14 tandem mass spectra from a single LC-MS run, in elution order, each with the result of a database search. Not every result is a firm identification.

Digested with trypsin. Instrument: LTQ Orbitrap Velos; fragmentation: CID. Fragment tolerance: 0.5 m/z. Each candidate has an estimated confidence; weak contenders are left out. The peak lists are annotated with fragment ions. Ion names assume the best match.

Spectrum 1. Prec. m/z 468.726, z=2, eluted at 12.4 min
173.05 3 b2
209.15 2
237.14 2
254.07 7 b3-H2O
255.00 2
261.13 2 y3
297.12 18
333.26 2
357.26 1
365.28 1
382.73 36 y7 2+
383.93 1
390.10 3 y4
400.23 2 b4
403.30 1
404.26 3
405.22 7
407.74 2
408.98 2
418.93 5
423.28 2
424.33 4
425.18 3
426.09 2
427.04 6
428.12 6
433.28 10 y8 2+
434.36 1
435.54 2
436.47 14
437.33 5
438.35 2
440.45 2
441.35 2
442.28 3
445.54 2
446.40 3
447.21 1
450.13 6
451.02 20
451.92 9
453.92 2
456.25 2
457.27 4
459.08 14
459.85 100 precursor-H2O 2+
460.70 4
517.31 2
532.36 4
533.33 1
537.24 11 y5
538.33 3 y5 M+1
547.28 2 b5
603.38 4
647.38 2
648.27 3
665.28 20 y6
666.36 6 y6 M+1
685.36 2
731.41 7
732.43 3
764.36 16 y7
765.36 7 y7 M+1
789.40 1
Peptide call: ATVQM(ox)EGGK (secure, 99%)
Formula: C37H65N11O15S; Source protein: Gastrotropin (FABP6, P10289); Taxon: Sus scrofa; Order not fixed by the main ion series: G7-K9

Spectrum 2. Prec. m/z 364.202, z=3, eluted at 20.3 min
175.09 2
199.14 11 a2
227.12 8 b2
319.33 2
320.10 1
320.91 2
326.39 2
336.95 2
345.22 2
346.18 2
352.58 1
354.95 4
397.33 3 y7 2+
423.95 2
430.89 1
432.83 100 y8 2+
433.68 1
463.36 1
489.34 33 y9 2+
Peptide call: ILAMNESGKK (probable, 90%)
Formula: C46H83N13O15S; Order not fixed by the main ion series: M4-K10

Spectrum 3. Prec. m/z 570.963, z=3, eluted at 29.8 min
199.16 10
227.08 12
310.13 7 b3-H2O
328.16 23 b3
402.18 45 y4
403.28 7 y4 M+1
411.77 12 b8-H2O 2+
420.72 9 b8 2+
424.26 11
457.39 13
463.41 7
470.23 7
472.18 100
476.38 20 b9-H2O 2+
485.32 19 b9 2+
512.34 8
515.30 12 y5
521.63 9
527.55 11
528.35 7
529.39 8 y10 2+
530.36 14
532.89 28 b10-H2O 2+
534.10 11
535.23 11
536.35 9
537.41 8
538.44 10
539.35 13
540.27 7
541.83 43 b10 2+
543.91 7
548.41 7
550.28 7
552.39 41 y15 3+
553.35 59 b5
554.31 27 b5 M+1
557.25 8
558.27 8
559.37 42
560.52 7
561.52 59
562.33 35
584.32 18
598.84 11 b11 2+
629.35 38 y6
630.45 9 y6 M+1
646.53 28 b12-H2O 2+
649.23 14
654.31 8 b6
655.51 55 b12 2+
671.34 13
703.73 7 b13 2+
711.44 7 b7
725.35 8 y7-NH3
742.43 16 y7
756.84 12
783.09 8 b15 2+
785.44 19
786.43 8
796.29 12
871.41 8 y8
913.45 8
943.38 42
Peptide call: GRNPQTGEEINIPASK (secure, 99%)
Formula: C71H119N23O26; Order not fixed by the main ion series: R2-N3, P4-Q5, A14-S15

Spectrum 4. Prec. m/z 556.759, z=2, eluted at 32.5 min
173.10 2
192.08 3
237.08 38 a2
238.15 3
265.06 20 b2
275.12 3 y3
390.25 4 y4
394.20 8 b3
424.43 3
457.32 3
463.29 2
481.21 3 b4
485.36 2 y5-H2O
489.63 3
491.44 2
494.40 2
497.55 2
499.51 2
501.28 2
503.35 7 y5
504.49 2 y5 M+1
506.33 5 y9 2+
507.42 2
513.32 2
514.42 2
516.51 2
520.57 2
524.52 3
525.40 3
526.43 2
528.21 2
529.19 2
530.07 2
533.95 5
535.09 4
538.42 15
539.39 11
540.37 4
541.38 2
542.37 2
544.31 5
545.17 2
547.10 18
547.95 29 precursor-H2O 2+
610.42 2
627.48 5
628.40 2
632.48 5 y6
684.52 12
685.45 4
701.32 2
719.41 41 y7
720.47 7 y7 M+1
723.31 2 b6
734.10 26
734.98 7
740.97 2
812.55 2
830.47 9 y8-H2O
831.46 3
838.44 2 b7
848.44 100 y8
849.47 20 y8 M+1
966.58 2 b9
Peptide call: TYESELDGAK (secure, 99%)
Formula: C47H73N11O20; Order not fixed by the main ion series: G8-A9

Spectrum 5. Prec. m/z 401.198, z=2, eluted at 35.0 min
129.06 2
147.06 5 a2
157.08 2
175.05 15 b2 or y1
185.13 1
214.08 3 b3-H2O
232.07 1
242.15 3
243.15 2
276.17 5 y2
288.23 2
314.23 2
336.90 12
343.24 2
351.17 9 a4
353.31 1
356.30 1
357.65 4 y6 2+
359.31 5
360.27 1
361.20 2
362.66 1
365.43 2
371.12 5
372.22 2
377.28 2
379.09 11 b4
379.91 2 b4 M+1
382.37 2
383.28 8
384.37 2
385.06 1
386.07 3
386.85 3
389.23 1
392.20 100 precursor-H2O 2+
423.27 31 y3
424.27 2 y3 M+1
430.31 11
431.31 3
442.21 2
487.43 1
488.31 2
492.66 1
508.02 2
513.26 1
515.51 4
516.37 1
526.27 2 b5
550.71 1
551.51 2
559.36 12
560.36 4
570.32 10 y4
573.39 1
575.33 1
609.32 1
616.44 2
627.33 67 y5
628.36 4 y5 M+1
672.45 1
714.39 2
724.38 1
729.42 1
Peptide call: SSGFFTR (secure, 99%)
Formula: C36H52N10O11; Order not fixed by the main ion series: T6-R7

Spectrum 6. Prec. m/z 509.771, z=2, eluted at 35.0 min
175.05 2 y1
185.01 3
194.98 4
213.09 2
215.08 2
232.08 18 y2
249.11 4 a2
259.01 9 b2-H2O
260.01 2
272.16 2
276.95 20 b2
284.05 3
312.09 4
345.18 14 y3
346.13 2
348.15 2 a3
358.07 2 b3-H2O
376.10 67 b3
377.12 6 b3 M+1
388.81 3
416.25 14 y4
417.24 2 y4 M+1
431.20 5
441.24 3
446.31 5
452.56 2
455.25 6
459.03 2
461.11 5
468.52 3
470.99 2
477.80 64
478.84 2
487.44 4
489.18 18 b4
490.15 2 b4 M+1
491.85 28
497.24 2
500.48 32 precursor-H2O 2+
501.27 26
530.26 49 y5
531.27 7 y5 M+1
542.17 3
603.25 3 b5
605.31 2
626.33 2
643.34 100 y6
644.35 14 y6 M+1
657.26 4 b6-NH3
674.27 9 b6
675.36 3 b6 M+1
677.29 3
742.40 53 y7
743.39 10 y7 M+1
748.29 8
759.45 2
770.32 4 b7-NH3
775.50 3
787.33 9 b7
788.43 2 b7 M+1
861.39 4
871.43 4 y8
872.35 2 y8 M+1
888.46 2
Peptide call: M(ox)EVINAIGR (secure, 99%)
Formula: C42H75N13O14S; Order not fixed by the main ion series: none

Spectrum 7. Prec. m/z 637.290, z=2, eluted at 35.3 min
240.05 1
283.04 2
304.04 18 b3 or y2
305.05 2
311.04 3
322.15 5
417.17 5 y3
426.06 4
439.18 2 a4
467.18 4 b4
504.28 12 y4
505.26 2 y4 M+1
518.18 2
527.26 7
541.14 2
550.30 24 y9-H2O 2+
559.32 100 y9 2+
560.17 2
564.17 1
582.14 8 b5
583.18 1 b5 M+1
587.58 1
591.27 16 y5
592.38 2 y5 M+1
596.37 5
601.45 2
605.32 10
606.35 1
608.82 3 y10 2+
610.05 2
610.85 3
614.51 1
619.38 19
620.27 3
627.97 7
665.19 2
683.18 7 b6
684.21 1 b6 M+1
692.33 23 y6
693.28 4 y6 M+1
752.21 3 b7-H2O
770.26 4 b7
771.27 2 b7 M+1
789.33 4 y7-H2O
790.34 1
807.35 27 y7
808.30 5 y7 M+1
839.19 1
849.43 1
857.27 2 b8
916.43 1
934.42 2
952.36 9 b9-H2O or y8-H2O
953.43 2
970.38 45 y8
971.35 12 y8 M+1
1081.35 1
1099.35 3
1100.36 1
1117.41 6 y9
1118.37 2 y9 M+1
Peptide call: GVM(ox)YDTSSIER (secure, 99%)
Formula: C52H84N14O21S; Order not fixed by the main ion series: I9-R11

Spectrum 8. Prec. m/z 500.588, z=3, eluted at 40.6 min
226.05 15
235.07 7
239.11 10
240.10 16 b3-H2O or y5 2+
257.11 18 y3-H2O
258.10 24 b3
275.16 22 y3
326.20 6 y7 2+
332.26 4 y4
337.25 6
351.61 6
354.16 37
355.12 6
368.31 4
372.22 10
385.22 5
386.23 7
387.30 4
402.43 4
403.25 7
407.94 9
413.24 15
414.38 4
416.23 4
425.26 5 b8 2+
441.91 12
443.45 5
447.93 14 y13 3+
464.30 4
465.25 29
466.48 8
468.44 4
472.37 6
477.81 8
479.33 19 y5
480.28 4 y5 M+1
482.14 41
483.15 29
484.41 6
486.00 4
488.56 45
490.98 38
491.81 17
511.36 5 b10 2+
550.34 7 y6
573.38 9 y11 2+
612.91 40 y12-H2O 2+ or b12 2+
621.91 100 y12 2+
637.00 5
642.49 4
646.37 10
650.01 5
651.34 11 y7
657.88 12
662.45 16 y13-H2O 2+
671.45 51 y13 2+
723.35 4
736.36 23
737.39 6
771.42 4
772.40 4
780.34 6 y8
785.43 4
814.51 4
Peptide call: GTVPHEVETAFGGAK (secure, 99%)
Formula: C66H102N18O22; Order not fixed by the main ion series: G1-T2, H5-V7, G13-K15

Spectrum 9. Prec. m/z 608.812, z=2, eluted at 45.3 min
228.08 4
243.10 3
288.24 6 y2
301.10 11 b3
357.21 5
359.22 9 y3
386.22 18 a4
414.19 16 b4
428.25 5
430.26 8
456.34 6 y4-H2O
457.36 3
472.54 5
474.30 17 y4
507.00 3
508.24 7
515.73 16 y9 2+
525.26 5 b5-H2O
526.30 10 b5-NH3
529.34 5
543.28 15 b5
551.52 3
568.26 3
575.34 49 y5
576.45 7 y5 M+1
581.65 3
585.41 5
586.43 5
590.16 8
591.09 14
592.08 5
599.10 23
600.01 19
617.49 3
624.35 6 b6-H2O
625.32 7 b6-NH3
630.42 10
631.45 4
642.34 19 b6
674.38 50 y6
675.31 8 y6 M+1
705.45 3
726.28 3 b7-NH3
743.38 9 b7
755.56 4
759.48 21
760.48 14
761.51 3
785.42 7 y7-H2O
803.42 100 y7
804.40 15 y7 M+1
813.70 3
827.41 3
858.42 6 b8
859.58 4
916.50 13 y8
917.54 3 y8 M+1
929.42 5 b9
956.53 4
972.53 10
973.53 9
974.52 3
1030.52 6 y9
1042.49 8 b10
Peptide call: GENIEVTDALR (favoured, 70%); GENIEVTDAIR (outside chance, 30%)
The I/L forms fit the peaks equally well.

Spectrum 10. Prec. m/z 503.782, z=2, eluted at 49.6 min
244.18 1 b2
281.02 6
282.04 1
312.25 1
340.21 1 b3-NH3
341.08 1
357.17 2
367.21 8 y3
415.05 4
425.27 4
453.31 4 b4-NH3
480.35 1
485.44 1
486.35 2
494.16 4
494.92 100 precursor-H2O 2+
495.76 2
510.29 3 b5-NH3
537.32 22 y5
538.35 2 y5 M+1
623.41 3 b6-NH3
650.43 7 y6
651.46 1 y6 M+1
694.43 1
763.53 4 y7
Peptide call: QDIIGLGYK (secure, 99%)
Formula: C46H75N11O14; Order not fixed by the main ion series: Q1-D2, G5-L6, G7-K9

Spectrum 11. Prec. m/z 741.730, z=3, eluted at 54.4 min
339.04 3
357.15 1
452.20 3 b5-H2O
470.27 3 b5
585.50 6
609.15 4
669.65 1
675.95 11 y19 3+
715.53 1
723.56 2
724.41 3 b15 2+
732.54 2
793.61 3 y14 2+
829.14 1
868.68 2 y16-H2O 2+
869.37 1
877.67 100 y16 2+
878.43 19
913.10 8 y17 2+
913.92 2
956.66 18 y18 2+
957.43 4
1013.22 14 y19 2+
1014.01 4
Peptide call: VVISAPAGNDLPTIVYNTNHK (probable, 90%)
Formula: C99H159N27O31; Order not fixed by the main ion series: P6-A7, G8-V15, Y16-K21

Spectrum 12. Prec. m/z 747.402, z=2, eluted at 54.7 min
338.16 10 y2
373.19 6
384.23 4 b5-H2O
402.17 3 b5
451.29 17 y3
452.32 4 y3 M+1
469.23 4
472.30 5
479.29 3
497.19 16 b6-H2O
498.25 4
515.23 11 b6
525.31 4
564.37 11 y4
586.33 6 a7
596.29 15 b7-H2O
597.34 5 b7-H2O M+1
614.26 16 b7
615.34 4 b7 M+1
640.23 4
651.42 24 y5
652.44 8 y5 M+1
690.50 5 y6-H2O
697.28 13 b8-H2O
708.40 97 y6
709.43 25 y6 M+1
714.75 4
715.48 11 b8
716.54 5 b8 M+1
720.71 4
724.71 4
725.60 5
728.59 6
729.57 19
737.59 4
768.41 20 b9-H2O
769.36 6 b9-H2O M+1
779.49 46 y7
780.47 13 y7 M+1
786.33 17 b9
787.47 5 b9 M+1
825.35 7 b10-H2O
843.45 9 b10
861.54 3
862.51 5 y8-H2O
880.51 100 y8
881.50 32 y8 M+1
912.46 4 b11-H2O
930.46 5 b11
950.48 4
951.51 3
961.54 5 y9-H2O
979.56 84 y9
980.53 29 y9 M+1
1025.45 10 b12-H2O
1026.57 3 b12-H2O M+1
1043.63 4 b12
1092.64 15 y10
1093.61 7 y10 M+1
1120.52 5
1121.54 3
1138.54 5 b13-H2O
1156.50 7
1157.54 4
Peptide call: AADGSIVTAGSIIYR (secure, 99%)
Formula: C65H108N18O22; Order not fixed by the main ion series: A1-S5, Y14-R15

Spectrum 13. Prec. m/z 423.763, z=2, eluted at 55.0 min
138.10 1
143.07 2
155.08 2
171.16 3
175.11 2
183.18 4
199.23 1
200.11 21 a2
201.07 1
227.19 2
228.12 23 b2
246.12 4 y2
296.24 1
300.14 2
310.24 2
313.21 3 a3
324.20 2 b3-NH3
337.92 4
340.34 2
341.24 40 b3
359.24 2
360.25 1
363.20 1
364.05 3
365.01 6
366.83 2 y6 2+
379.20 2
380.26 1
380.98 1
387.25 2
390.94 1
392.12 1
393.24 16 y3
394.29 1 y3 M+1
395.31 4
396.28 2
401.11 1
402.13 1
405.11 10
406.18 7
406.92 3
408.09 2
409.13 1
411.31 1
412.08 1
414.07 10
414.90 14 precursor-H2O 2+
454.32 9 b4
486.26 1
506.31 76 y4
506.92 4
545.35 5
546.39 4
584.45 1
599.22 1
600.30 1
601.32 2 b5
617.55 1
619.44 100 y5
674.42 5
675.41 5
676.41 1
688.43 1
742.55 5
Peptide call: NLIIFAR (uncertain, 50%); NLILFAR (uncertain, 50%)
The I/L forms fit the peaks equally well.

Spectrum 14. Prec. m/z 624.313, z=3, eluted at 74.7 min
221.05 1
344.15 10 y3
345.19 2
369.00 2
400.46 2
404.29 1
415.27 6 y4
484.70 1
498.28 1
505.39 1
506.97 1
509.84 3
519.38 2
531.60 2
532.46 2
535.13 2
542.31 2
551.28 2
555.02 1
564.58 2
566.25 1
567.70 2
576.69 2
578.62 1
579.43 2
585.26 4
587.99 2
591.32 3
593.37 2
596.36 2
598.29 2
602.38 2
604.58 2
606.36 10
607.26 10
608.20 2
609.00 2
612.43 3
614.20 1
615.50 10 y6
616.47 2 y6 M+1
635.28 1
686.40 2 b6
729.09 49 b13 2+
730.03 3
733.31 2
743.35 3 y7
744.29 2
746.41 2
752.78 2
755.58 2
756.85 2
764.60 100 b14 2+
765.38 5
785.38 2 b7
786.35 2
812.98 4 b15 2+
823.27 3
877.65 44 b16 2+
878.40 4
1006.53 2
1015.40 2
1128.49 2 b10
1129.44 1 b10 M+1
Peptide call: KDVDDLVDDIKEAAPEV (secure, 98%)
Formula: C80H131N19O32; Order not fixed by the main ion series: K1-L6, D8-I10, E12-A13